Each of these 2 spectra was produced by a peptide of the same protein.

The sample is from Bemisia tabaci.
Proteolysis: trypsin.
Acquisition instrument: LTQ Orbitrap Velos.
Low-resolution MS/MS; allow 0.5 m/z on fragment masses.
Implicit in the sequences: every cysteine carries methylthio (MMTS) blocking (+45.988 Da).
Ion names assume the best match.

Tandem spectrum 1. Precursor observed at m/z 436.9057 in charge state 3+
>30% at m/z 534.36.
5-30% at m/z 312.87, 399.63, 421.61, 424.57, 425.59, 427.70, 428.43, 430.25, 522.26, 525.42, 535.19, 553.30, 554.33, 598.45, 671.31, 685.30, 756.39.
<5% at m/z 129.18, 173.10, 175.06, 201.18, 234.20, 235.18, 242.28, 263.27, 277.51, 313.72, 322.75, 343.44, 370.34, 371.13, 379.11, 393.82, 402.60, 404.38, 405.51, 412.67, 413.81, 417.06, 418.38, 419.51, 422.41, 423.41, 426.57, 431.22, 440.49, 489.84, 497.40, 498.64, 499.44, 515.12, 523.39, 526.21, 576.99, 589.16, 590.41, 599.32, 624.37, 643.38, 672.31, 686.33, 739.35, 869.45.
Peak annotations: 175.06 y1, 242.28 b2, 312.87 y5^2, 399.63 y10^3, 534.36 y9^2, 553.30 y4, 598.45 y10^2, 624.37 y5, 685.30 b6, 686.33 b6 iso1, 739.35 y6, 756.39 b7, 869.45 b8
Peptide call: LKAEQDAIQHR (prob. 99%)

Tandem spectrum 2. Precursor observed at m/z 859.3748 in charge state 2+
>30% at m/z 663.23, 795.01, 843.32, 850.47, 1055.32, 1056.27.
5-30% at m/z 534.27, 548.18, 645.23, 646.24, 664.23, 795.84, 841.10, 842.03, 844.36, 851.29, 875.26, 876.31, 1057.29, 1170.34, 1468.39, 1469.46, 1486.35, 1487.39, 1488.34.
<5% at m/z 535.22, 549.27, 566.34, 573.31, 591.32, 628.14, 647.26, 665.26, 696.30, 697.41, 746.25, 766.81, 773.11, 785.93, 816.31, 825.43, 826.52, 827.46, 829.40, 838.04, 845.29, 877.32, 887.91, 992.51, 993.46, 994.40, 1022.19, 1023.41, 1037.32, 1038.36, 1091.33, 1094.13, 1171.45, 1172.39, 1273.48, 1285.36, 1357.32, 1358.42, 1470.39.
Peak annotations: 548.18 b4, 549.27 b4 iso1, 645.23 b5-H2O, 663.23 b5, 664.23 b5 iso1, 696.30 y6, 697.41 y6 iso1, 795.01 y13^2, 825.43 y7-H2O, 843.32 y7, 844.36 y7 iso1, 850.47 prec-H2O^2, 875.26 b7, 876.31 b7 iso1, 1037.32 y9-H2O, 1055.32 y9, 1056.27 y9 iso1, 1091.33 b9-H2O, 1170.34 y10, 1171.45 y10 iso1, 1486.35 b12, 1487.39 b12 iso1
Peptide call: EFRDDPDFSYVDGR (prob. 99%)

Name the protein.
Large ribosomal subunit protein mL52 (BEMITA_LOCUS4902, A0A9P0EZL1).

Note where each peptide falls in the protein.
EFRDDPDFSYVDGR (50-63), LKAEQDAIQHR (103-113).

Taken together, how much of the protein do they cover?
Coverage by residue: 25 of 134 (19%).